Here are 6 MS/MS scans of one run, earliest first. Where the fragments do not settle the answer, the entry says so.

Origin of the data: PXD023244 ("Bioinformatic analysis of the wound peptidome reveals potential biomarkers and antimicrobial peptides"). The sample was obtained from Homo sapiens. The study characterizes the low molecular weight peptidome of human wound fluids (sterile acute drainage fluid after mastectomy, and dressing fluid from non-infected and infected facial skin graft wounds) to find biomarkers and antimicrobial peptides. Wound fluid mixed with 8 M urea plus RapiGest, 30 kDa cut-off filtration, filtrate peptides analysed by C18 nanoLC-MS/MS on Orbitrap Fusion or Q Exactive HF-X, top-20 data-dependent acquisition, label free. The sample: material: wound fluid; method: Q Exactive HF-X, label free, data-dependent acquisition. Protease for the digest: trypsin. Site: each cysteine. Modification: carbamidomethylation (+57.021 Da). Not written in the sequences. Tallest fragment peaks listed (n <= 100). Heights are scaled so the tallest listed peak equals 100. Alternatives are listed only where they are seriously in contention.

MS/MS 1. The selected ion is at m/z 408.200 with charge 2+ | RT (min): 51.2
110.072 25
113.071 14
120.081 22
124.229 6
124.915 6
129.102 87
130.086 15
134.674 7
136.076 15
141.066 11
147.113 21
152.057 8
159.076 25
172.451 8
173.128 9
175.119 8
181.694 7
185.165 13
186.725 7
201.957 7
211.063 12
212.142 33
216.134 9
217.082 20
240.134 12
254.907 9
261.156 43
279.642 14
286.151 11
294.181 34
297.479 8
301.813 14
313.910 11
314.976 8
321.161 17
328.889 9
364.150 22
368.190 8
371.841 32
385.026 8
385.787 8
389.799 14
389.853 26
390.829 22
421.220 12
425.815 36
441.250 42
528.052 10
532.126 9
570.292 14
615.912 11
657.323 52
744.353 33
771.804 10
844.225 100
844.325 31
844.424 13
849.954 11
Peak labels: 147.113 y(1) +K, 294.181 y(2) +F, 441.250 y(3) +F, 570.292 y(4) +E, 657.323 y(5) +S, 744.353 y(6) +S, 159.076 b(2) +AS, 129.102 y(1)-H2O, 130.086 y(1)-NH3, 141.066 b(2)-H2O, 364.150 int. SEF, 120.081 Imm-F
Interpretation: ASSEFFK
How sure: 0.99
Elemental formula: C38H54N8O12 | Monoisotopic mass: 814.3861 Da | Bonds covered: 6 of 6 | Protein match: Enolase 1 (ENO1, P00924) | Measured neutral mass: 814.385 Da | Residues whose order the peaks leave open: none

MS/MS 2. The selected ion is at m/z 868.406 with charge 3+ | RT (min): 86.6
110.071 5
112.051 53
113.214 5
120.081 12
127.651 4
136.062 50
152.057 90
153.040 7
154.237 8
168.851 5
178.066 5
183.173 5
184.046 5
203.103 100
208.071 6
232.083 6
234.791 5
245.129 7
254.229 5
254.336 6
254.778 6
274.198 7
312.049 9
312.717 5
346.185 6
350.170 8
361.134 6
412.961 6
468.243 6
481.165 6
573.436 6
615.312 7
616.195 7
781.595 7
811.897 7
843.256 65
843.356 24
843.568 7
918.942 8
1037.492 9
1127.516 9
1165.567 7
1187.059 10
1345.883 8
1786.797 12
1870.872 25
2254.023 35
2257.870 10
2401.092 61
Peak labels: 203.103 y(2) +PS, 350.170 y(3) +F, 1165.567 y(22) 2+, 361.134 b(4), 1786.797 b(17), 2254.023 b(22), 1127.516 b(22) 2+, 2401.092 b(23) +F, 468.243 int. PGIAE, 615.312 int. PGIAEF, 110.071 Imm-H, 120.081 Imm-F
Interpretation: GSESGIFTNTKESSSHHPGIAEFPS
How sure: 0.60
Other candidates: something else, 0.40
Measured neutral mass: 2602.196 Da

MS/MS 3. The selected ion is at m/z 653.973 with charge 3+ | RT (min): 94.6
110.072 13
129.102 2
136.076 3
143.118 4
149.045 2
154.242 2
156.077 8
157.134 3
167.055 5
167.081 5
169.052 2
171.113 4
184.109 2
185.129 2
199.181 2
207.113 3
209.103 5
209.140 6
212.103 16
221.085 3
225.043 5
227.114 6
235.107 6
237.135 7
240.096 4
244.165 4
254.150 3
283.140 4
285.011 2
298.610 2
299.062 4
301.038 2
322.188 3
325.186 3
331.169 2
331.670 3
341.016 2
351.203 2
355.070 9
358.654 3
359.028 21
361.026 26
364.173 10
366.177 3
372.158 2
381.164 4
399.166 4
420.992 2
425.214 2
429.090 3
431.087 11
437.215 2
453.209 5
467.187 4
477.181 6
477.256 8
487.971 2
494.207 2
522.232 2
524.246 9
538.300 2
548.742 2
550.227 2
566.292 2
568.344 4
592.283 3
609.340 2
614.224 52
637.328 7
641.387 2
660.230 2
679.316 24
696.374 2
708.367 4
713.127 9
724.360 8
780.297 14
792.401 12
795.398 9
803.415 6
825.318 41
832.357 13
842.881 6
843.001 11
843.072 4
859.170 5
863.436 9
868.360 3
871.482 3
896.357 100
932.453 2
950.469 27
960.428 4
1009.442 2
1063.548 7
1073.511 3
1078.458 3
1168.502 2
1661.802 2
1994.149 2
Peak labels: none made
Interpretation: not identified
Measured neutral mass: 1958.897 Da

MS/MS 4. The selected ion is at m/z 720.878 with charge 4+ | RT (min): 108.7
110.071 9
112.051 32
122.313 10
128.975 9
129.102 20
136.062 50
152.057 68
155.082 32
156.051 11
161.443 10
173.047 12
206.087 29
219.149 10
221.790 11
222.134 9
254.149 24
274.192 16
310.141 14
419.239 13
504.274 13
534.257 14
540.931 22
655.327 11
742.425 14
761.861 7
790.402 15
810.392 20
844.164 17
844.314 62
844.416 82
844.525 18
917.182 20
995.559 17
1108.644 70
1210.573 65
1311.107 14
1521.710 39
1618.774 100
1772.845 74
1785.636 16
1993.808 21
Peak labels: 419.239 y(3) +PFR, 790.402 y(6) +AYH, 1210.573 y(10), 655.327 y(11) 2+ +V, 1521.710 y(13) +PD, 1618.774 y(14) +P, 1772.845 y(16) +PG, 155.082 b(2) +PG, 254.149 b(3) +V, 995.559 b(10), 1108.644 b(11) +L, 844.416 y(7)-NH3, 310.141 int. PPD, 110.071 Imm-H
Interpretation: PGVLSSRQLGLPGPPDVPDHAAYHPFR
How sure: 0.90
Elemental formula: C131H198N38O36 | Monoisotopic mass: 2879.4831 Da | Bonds covered: 10 of 26 | Protein match: Inter-alpha-trypsin inhibitor heavy chain H4 (ITIH4, Q14624) | Measured neutral mass: 2879.483 Da | Residues whose order the peaks leave open: P1-G2, L4-G10, P12-G13, P15-D16, P18-A21, A22-H24, P25-R27

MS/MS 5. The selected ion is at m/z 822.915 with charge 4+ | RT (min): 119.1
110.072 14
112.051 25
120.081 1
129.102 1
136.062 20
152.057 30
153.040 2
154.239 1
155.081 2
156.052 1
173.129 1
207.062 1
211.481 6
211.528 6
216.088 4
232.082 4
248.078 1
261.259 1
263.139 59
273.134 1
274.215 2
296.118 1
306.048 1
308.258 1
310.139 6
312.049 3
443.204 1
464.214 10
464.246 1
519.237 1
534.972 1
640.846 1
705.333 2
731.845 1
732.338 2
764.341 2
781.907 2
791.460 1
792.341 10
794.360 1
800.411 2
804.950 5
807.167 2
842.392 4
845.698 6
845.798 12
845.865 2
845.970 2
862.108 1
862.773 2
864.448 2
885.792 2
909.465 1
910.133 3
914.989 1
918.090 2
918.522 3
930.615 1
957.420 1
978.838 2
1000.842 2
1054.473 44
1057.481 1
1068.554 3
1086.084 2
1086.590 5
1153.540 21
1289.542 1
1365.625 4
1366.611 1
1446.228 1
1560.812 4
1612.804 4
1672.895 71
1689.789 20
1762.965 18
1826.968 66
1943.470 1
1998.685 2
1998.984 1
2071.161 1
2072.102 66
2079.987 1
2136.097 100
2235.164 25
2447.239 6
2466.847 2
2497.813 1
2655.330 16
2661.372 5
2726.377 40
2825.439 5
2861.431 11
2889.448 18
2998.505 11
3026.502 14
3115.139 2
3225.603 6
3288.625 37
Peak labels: 263.139 y(2) +PF, 705.333 y(6), 842.392 y(7) +H, 957.420 y(8) +D, 1054.473 y(9) +P, 1153.540 y(10) +V, 1365.625 y(12) +PD, 731.845 y(13) 2+ +P, 1672.895 b(15), 1826.968 b(17) +PG, 2136.097 b(20) +PPD, 1068.554 b(20) 2+, 2235.164 b(21) +V, 2447.239 b(23) +PD, 862.108 b(24) 3+ +H, 2655.330 b(25) +A, 885.792 b(25) 3+, 2726.377 b(26) +A, 909.465 b(26) 3+, 2889.448 b(27) +Y, 3026.502 b(28) +H, 1762.965 b(17)-CH4SO, 2072.102 b(20)-CH4SO, 2825.439 b(27)-CH4SO, 2861.431 a(27), 2998.505 a(28), 3288.625 parent, 155.081 int. PG, 310.139 int. PPD, 443.204 int. HAAY, 464.214 int. PGPPD, 110.072 Imm-H, 120.081 Imm-F
Interpretation: M[Oxidation]NFRPGVLSSRQLGLPGPPDVPDHAAYHPF
How sure: 0.45
Other candidates: MNFRP[Oxidation]GVLSSRQLGLPGPPDVPDHAAYHPF, 0.40; something else, 0.15
The doubt is over which residue is modified.
Protein match: Inter-alpha-trypsin inhibitor heavy chain H4 (ITIH4, Q14624) | Measured neutral mass: 3287.631 Da

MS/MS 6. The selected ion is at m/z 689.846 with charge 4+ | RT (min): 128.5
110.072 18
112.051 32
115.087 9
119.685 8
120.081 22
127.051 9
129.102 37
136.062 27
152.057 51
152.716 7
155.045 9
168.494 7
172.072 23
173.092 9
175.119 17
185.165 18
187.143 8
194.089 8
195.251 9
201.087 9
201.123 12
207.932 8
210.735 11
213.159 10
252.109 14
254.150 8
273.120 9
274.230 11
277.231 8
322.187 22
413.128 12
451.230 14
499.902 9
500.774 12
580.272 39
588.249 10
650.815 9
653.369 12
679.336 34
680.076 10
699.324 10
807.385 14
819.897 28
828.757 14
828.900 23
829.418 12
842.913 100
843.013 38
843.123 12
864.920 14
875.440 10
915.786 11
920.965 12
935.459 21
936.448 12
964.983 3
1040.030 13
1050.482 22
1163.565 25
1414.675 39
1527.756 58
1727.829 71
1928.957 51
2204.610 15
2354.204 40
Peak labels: 175.119 y(1) +R, 322.187 y(2) +F, 451.230 y(3) +E, 580.272 y(4) +E, 679.336 y(5) +V, 935.459 y(7) +QQ, 1050.482 y(8) +D, 1163.565 y(9) +L, 650.815 y(10) 2+ +H, 1414.675 y(12) +GG, 1527.756 y(13) +L, 828.900 y(14) 2+ +E, 1727.829 y(15) +A, 920.965 y(16) 2+ +L, 2354.204 y(21), 172.072 b(2) +GN, 273.120 b(3) +T, 699.324 y(12)-NH3 2+, 819.897 y(14)-H2O 2+, 155.045 b(2)-NH3, 173.092 int. AE-CO, 201.087 int. AE, 201.123 int. SL, 252.109 int. GGH, 110.072 Imm-H, 120.081 Imm-F
Interpretation: GNTEGLQKSLAELGGHLDQQVEEFR isolated at M+1
How sure: 0.95
Elemental formula: C117H187N35O42 | Monoisotopic mass: 2754.3573 Da | Bonds covered: 17 of 24 | Protein match: Apolipoprotein A-IV (APOA4, P06727) | Measured neutral mass: 2755.355 Da (M+1 peak) | Residues whose order the peaks leave open: G1-N2, G5-S9